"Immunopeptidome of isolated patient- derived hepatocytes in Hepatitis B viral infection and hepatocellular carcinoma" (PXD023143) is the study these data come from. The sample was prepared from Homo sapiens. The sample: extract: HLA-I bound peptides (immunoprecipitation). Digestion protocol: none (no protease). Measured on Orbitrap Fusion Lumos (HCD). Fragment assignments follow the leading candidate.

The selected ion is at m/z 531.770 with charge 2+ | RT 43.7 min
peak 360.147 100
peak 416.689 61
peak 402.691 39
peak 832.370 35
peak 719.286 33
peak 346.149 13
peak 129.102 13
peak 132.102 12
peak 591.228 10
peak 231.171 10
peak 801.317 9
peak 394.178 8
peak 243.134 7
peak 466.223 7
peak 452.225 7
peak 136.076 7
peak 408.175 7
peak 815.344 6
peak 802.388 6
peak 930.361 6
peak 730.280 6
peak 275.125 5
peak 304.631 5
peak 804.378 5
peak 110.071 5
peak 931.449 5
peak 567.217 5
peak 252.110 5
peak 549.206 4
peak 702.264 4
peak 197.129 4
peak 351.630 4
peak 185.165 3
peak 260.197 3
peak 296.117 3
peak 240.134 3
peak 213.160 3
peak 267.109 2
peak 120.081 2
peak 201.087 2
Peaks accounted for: 132.10 is y1 +L, 231.17 is y2 +V, 252.11 is b2 +NH, 591.23 is b5 +SHD, 296.12 is b5++, 719.29 is b6 +Q, 360.15 is b6++, 832.37 is b7 +L, 416.69 is b7++, 466.22 is b8++ +V, 213.16 is y2-H2O, 702.26 is b6-NH3, 351.63 is b6-NH3++, 815.34 is b7-NH3, 408.18 is b7-NH3++, 804.38 is a7, 110.07 is H immonium
Suggested sequence: NHSHDQLVL - almost certain
Mods: none; Molecular formula: C45H71N15O15; Theoretical neutral mass: 1061.5254 Da; Explained intensity: 65%; Cleavages seen: 5 of 8; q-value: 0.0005; Protein match: EARP and GARP complex-interacting protein 1 (EIPR1, Q53HC9); Location: 281-289; Organism: Homo sapiens; Order not fixed by the main ion series: N1-H2, S3-D5
Probably co-isolated: EHANDYAEI, charge 2, m/z 531.23; its peaks: 267.11 is b2, 567.22 is b5, 730.28 is b6, 801.32 is b7, 930.36 is b8